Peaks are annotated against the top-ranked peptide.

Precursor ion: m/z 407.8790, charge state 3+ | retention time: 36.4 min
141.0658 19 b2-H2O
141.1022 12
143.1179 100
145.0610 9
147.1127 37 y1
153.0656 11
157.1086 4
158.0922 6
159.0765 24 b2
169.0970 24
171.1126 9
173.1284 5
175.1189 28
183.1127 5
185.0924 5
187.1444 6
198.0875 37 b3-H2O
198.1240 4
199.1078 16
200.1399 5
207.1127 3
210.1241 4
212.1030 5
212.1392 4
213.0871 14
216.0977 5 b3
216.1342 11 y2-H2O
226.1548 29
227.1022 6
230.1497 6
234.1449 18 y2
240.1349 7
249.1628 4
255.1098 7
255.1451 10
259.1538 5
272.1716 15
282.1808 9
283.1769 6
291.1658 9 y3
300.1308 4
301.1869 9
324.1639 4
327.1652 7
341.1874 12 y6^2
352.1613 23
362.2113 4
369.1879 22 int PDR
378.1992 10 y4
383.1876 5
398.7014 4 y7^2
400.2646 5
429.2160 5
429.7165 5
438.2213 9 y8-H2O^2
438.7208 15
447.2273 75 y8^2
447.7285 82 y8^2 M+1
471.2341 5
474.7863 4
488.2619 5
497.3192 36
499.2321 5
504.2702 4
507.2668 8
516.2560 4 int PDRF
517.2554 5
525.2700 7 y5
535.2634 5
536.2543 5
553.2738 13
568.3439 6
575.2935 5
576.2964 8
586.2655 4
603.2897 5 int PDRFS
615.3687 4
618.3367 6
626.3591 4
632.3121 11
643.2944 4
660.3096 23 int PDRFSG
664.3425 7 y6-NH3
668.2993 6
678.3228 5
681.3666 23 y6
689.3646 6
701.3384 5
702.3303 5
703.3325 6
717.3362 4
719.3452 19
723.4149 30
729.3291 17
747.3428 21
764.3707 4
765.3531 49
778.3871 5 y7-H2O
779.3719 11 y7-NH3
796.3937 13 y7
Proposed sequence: ASGIPDRFSGSK
Posterior probability: 99%
Monoisotopic mass: 1220.6149 Da; Precursor mass error: +0.2 ppm; Intensity explained: 37%; Bonds covered: 10 of 11; Precursor neutral mass: 1220.615 Da

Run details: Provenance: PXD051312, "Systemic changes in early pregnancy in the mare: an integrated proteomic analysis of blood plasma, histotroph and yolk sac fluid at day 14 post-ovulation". This one is from Equus caballus. Enzyme: trypsin. MS/MS fragmentation: HCD.